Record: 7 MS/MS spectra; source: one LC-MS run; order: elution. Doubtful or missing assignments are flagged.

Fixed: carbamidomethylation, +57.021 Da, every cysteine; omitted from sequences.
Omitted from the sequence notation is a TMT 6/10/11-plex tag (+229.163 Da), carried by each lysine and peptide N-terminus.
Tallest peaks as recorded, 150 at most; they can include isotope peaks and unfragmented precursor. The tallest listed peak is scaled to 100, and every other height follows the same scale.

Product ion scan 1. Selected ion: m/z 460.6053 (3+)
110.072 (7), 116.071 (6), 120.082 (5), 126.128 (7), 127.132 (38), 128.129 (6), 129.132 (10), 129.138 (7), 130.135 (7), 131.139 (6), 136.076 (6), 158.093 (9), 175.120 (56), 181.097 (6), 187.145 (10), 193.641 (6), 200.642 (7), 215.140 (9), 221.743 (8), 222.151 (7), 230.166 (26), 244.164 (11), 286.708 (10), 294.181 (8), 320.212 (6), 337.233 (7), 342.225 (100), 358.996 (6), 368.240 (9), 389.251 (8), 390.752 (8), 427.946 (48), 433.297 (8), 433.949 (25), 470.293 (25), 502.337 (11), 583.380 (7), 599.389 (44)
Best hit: RTLT[Phospho]PLTLR
Est. probability: 99%
Protein match: Ankyrin-1 (Ank1, Q02357); Residues the ladder does not order: L3-T4, T7-L8
Labelled peaks:
- y1, 175.120
- y3, 389.251
- y4, 502.337
- y5, 599.389
- b1^2+, 193.641
- b2^2+, 244.164
- y1-NH3, 158.093
- b2-NH3, 470.293
- b3-NH3, 583.380
- b4-H3PO4^2+, 342.225
- b5-H3PO4^2+, 390.752
- parent-H3PO4^3+, 427.946
- int TL-CO, 187.145
- int TL, 215.140
- reporter, 126.128
- reporter, 127.132
- reporter, 128.129
- reporter, 129.132
- reporter, 129.138
- reporter, 130.135
- reporter, 131.139

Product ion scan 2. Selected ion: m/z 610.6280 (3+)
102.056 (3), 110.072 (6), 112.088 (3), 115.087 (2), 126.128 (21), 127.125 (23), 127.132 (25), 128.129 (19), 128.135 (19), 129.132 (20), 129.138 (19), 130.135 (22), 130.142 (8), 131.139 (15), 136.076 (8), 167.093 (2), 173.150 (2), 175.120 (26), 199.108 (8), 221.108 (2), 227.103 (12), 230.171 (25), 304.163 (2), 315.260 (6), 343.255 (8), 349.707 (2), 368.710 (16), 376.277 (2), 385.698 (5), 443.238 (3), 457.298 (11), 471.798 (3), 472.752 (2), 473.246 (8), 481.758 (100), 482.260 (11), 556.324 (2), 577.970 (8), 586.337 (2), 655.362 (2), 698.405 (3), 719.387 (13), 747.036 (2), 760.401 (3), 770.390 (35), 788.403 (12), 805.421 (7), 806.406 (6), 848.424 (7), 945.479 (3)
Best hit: INES[Phospho]DPEYLRER
Est. probability: 99%
Protein match: Gamma-adducin (Add3, Q9QYB5); Residues the ladder does not order: S4-D5, P6-E7, Y8-R10
Labelled peaks:
- y1, 175.120
- y2, 304.163
- y5^2+, 368.710
- y7^2+, 481.758
- b1, 343.255
- b2, 457.298
- b3, 586.337
- y3-NH3, 443.238
- y4-NH3, 556.324
- y5-NH3, 719.387
- y6-NH3, 848.424
- y7-NH3, 945.479
- y7-H2O^2+, 472.752
- y7-NH3^2+, 473.246
- b4-H3PO4, 655.362
- b5-H3PO4, 770.390
- a1, 315.260
- parent-H3PO4^3+, 577.970
- int PE-CO, 199.108
- int PE, 227.103
- Imm-E, 102.056
- Imm-R-NH3, 112.088
- Imm-Y, 136.076
- cleaved tag, 230.171
- reporter, 126.128
- reporter, 127.125
- reporter, 127.132
- reporter, 128.129
- reporter, 128.135
- reporter, 129.132
- reporter, 129.138
- reporter, 130.135
- reporter, 130.142
- reporter, 131.139
- y7^2+ isotope, 482.260

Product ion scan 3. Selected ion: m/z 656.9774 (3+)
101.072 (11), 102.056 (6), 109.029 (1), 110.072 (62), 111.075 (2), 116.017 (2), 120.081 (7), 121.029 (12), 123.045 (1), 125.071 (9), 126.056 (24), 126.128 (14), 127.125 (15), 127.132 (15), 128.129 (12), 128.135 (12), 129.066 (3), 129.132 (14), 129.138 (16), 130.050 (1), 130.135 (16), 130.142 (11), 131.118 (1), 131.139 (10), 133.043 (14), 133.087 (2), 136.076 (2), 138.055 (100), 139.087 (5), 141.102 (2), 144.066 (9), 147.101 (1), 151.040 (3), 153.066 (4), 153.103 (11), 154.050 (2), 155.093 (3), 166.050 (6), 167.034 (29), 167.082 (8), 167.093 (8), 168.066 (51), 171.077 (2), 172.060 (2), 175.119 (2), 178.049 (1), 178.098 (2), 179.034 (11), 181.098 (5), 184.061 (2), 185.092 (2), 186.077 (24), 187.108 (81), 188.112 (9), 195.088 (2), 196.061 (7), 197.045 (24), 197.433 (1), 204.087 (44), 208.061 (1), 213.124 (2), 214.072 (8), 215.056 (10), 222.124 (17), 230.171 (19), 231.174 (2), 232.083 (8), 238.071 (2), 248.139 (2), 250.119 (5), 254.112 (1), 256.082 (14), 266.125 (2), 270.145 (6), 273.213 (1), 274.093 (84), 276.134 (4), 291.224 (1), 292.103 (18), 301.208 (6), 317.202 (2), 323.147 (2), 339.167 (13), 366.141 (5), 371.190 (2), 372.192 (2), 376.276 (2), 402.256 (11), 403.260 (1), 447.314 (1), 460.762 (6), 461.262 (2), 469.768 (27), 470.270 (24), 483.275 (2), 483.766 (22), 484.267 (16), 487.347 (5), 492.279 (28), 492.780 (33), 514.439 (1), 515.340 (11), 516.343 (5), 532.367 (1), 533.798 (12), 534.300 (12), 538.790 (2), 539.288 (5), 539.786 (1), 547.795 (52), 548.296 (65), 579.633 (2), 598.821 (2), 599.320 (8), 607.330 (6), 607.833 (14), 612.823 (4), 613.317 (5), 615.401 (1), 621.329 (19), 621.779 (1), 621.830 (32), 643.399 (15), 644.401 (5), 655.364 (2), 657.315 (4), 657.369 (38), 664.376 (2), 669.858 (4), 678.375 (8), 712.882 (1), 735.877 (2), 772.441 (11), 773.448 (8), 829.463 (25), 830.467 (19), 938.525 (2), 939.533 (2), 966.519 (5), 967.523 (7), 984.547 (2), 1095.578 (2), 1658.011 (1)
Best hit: ATLQEGHQFLCST[Phospho]PA
Est. probability: 85%
Lower-ranked matches: ATLQEGHQFLCS[Phospho]TPA, 15%
Localization is not certain.
Protein match: Bis(5'-nucleosyl)-tetraphosphatase [asymmetrical] (Nudt2, P56380); Residues the ladder does not order: L10-T13, P14-A15
Labelled peaks under the best match:
- y2, 187.108
- b1, 301.208
- b2, 402.256
- b3, 515.340
- b4, 643.399
- b5, 772.441
- b6, 829.463
- b7, 966.519
- b7^2+, 483.766
- b8^2+, 547.795
- b9^2+, 621.329
- y3-H3PO4, 270.145
- b8-H2O^2+, 538.790
- a1, 273.213
- a3, 487.347
- a4, 615.401
- a7, 938.525
- int GHQ, 323.147
- Imm-Q, 101.072
- Imm-E, 102.056
- Imm-H, 110.072
- Imm-F, 120.081
- Imm-C(cam), 133.043
- cleaved tag, 230.171
- reporter, 126.128
- reporter, 127.125
- reporter, 127.132
- reporter, 128.129
- reporter, 128.135
- reporter, 129.132
- reporter, 129.138
- reporter, 130.135
- reporter, 130.142
- reporter, 131.139
- Imm-H isotope, 111.075
- y2 isotope, 188.112
- cleaved tag isotope, 231.174
- b2 isotope, 403.260
- b7^2+ isotope, 484.267
- b3 isotope, 516.343
- b8^2+ isotope, 548.296
- b4 isotope, 644.401
- b5 isotope, 773.448
- b6 isotope, 830.467
- a7 isotope, 939.533
- b7 isotope, 967.523

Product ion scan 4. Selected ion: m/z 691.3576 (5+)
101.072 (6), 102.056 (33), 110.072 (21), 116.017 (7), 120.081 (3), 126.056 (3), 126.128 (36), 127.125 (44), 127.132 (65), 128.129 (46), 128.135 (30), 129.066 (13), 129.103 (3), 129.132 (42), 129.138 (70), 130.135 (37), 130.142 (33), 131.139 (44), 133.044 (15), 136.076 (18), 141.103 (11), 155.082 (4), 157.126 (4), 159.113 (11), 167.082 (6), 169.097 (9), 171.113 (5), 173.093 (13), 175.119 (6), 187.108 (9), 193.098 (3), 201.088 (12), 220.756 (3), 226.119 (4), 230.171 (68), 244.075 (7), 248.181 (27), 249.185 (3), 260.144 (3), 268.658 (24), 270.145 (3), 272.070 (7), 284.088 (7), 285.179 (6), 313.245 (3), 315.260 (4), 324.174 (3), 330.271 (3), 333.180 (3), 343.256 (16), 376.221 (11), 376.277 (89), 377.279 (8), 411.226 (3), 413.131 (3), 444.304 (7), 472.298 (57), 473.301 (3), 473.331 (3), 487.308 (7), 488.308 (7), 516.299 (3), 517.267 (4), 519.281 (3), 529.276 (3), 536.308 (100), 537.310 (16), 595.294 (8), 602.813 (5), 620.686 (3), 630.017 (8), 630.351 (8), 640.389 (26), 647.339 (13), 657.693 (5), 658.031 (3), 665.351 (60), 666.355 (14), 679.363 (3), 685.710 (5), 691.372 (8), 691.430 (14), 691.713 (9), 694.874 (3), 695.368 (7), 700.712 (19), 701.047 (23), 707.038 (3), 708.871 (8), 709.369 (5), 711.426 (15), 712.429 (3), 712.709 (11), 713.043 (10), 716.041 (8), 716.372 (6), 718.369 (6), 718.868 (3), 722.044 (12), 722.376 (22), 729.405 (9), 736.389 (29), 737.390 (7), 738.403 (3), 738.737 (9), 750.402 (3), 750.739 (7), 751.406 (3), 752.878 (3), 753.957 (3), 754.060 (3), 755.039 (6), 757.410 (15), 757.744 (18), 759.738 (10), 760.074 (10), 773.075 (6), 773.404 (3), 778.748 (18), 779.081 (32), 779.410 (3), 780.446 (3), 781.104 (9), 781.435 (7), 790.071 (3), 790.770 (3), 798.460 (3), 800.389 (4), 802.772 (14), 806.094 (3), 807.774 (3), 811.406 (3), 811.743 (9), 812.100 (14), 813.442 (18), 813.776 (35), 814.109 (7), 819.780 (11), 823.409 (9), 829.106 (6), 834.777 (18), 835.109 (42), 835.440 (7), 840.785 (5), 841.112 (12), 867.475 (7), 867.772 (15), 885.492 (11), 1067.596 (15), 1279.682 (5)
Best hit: LEPAASSLS[Phospho]PDHKNM[Oxidation]EIGVSVAECK
Est. probability: 95%
Protein match: PALM2-AKAP2 fusion protein (Pakap, O54931); Residues the ladder does not order: P3-A4, L8-G18, V19-V21
Labelled peaks:
- y1, 376.277
- y2, 536.308
- y2^2+, 268.658
- y3, 665.351
- y3^2+, 333.180
- y4, 736.389
- b1, 343.256
- b2, 472.298
- b4, 640.389
- b5, 711.426
- b6, 798.460
- b7, 885.492
- b18^3+, 811.406
- y2-NH3, 519.281
- y2-NH3^2+, 260.144
- y3-H2O, 647.339
- y3-H2O^2+, 324.174
- b6-H2O, 780.446
- b7-H2O, 867.475
- b9-H3PO4, 1067.596
- b11-H3PO4, 1279.682
- b12-H3PO4^2+, 708.871
- a1, 315.260
- a2, 444.304
- Imm-E, 102.056
- Imm-H, 110.072
- Imm-C(cam), 133.044
- cleaved tag, 230.171
- reporter, 126.128
- reporter, 127.125
- reporter, 127.132
- reporter, 128.129
- reporter, 128.135
- reporter, 129.132
- reporter, 129.138
- reporter, 130.135
- reporter, 130.142
- reporter, 131.139
- y1 isotope, 377.279
- b2 isotope, 473.301
- y2 isotope, 537.310
- y3 isotope, 666.355
- b12-H3PO4^2+ isotope, 709.369
- b5 isotope, 712.429
- y4 isotope, 737.390
- b18^3+ isotope, 811.743

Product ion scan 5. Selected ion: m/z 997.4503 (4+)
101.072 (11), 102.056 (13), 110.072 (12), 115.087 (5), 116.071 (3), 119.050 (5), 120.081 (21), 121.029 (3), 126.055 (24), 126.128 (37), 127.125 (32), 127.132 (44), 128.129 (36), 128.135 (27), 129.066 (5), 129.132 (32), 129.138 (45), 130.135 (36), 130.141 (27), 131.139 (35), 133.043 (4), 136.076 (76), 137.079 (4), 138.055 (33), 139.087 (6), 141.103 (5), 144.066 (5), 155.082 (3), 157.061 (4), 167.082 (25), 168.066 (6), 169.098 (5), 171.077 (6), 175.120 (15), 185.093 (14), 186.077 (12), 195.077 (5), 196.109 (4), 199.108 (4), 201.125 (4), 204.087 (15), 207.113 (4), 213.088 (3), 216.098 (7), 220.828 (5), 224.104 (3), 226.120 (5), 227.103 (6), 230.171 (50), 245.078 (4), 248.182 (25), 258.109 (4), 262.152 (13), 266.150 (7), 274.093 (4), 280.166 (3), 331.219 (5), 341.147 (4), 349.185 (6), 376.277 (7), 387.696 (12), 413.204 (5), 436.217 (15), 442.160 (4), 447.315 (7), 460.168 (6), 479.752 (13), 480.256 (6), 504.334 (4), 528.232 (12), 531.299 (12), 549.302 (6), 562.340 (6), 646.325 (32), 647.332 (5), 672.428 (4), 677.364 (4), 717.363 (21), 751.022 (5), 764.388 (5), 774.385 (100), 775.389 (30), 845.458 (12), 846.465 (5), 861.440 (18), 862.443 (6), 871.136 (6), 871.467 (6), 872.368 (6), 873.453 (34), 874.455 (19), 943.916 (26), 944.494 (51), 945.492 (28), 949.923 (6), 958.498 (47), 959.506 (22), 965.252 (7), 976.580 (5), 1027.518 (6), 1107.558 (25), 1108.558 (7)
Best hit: TAEDAGVAYPSVEDSQEVCTTSFSTS[Phospho]PPSQLSSSR
Est. probability: 75%
Lower-ranked matches: TAEDAGVAYPS[Phospho]VEDSQEVCTTSFSTSPPSQLSSSR, 5%; another sequence or form, 20%
Localization is not certain.
Labelled peaks under the best match:
- y1, 175.120
- y2, 262.152
- y3, 349.185
- y4, 436.217
- y5, 549.302
- y6, 677.364
- y7, 764.388
- y8, 861.440
- y9, 958.498
- y9^2+, 479.752
- b1, 331.219
- b3, 531.299
- b4, 646.325
- b5, 717.363
- b6, 774.385
- b7, 873.453
- b8, 944.494
- b9, 1107.558
- y5-H2O^2+, 266.150
- y10-H3PO4, 1027.518
- a7, 845.458
- int AG, 129.066
- int PS-H2O, 167.082
- int PS, 185.093
- int LS, 201.125
- int SQ, 216.098
- int ED, 245.078
- int QE, 258.109
- int PSVE, 413.204
- int EDSQ, 460.168
- int PSVED, 528.232
- Imm-Q, 101.072
- Imm-E, 102.056
- Imm-F, 120.081
- Imm-C(cam), 133.043
- Imm-Y, 136.076
- cleaved tag, 230.171
- reporter, 126.128
- reporter, 127.125
- reporter, 127.132
- reporter, 128.129
- reporter, 128.135
- reporter, 129.132
- reporter, 129.138
- reporter, 130.135
- reporter, 130.141
- reporter, 131.139
- Imm-Y isotope, 137.079
- y9^2+ isotope, 480.256
- b4 isotope, 647.332
- b6 isotope, 775.389
- a7 isotope, 846.465
- y8 isotope, 862.443
- b7 isotope, 874.455
- b8 isotope, 945.492
- y9 isotope, 959.506
- b9 isotope, 1108.558

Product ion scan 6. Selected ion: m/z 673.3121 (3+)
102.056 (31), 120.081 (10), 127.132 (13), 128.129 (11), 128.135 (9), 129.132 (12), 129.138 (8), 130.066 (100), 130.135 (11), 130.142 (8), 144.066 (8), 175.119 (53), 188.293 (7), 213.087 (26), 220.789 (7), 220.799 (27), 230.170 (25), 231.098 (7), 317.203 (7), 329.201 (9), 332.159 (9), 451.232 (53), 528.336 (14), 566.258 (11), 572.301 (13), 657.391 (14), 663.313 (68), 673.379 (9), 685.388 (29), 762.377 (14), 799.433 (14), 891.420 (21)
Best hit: SWS[Phospho]LNTEEVPDFER
Est. probability: 95%
Protein match: Major intrinsically disordered Notch2-binding receptor 1 (Minar1, Q8K3V7); Residues the ladder does not order: W2-E7, F12-E13
Labelled peaks:
- y1, 175.119
- y3, 451.232
- y4, 566.258
- y5, 663.313
- y5^2+, 332.159
- y6, 762.377
- y7, 891.420
- b1, 317.203
- b3-H3PO4, 572.301
- b4-H3PO4, 685.388
- b5-H3PO4, 799.433
- int PD, 213.087
- int TE, 231.098
- Imm-E, 102.056
- Imm-F, 120.081
- cleaved tag, 230.170
- reporter, 127.132
- reporter, 128.129
- reporter, 128.135
- reporter, 129.132
- reporter, 129.138
- reporter, 130.135
- reporter, 130.142

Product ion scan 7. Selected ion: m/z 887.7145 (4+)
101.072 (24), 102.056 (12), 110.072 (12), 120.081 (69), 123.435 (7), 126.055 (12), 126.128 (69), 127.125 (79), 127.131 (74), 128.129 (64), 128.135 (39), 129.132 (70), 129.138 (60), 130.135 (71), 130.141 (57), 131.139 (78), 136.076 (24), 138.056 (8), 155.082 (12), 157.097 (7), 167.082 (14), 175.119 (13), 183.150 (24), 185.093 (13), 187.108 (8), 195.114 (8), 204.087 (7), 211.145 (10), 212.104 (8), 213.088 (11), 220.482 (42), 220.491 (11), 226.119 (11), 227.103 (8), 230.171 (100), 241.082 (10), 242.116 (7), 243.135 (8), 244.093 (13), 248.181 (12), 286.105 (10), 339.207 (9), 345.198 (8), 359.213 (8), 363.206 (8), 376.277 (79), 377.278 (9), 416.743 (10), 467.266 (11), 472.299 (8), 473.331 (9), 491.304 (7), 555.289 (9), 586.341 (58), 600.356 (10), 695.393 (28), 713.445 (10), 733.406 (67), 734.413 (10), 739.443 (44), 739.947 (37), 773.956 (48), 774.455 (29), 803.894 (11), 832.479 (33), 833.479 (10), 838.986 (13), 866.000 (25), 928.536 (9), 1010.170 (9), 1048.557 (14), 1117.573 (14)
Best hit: ELNFVTDSVDQELPSS[Phospho]PKQTVGFDK
Est. probability: 90%
Lower-ranked matches: ELNFVTDSVDQELPS[Phospho]SPKQTVGFDK, 5%
Localization is not certain.
Protein match: Centrosomal protein of 76 kDa (Cep76, Q0VEJ0); Residues the ladder does not order: T6-D7, S8-S16, P17-V21, G22-F23
Labelled peaks under the best match:
- y1, 376.277
- y2, 491.304
- y4, 695.393
- y9^2+, 739.443
- b1, 359.213
- b2, 472.299
- b3, 586.341
- b4, 733.406
- b5, 832.479
- b7, 1048.557
- y10-H3PO4^2+, 773.956
- y12-H3PO4^2+, 866.000
- b8-H2O, 1117.573
- int VG, 157.097
- int PS-H2O, 167.082
- int LP-CO, 183.150
- int PS, 185.093
- int SV, 187.108
- int LP, 211.145
- int EL, 243.135
- int DQ, 244.093
- Imm-Q, 101.072
- Imm-E, 102.056
- Imm-F, 120.081
- cleaved tag, 230.171
- reporter, 126.128
- reporter, 127.125
- reporter, 127.131
- reporter, 128.129
- reporter, 128.135
- reporter, 129.132
- reporter, 129.138
- reporter, 130.135
- reporter, 130.141
- reporter, 131.139
- y1 isotope, 377.278
- b4 isotope, 734.413
- y9^2+ isotope, 739.947
- y10-H3PO4^2+ isotope, 774.455
- b5 isotope, 833.479

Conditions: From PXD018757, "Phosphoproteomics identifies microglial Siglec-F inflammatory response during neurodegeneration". Species: Mus musculus. Experimental condition: method: TMT labelled, phosphopeptide enrichment, LC-MS/MS. The protease here was trypsin. MS/MS fragmentation: HCD.